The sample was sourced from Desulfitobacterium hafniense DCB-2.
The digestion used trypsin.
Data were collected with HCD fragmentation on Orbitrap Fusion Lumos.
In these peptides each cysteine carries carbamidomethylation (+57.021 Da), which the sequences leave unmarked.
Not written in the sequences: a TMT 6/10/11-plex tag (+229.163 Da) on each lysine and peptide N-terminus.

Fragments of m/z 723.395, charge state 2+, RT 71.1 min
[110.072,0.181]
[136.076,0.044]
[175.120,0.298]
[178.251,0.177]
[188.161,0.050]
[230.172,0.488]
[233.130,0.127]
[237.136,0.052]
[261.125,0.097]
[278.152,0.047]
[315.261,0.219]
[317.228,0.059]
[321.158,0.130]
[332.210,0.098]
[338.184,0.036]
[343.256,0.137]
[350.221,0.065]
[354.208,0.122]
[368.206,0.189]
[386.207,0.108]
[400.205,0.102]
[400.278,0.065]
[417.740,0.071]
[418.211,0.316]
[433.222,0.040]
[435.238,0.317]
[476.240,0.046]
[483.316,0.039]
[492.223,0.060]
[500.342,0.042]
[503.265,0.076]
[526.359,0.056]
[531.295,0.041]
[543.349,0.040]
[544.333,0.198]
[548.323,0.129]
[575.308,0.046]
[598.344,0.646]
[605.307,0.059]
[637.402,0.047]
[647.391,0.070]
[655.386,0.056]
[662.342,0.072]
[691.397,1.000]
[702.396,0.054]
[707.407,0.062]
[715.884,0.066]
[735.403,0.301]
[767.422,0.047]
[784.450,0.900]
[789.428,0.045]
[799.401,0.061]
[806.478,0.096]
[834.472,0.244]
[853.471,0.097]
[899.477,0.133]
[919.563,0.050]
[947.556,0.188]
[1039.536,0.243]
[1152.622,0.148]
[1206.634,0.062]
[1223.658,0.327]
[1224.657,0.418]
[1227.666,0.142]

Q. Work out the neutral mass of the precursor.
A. 1444.775 Da, obtained as 2 × (m/z − 1.00728).

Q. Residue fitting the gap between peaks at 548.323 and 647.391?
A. gap=99.068; residue=valine (V); residue mass=99.068

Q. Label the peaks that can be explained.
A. y1 at 175.120 | y2 at 338.184 | y3 at 435.238 | y4 at 548.323 | y5 at 647.391 | y6 at 784.450 | y7 at 899.477 | b1 at 343.256 | b2 at 400.278 | b4 at 662.342 | b5 at 799.401 | b5++ at 400.205 | y2-NH3 at 321.158 | y3-NH3 at 418.211 | y4-NH3 at 531.295 | y6-NH3 at 767.422 | y9-CH4SO at 1039.536 | b3-CH4SO at 483.316 | b4-CH4SO at 598.344 | b5-CH4SO at 735.403 | b6-CH4SO at 834.472 | b7-CH4SO at 947.556 | a1 at 315.261 | prec-CH4SO++ at 691.397 | internal-HVI at 350.221 | immonium H at 110.072 | immonium Y at 136.076 | intact tag at 230.172

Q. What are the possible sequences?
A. LGM[Oxidation]DHVIPYR
Match confidence: 0.99

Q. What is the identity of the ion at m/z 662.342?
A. The ion at m/z 662.342 is b4, corresponding to the first 4 residues (LGMD), charge 1+.

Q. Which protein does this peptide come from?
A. inorganic diphosphatase (Dhaf_1515, B8FP42), residues 31 to 40.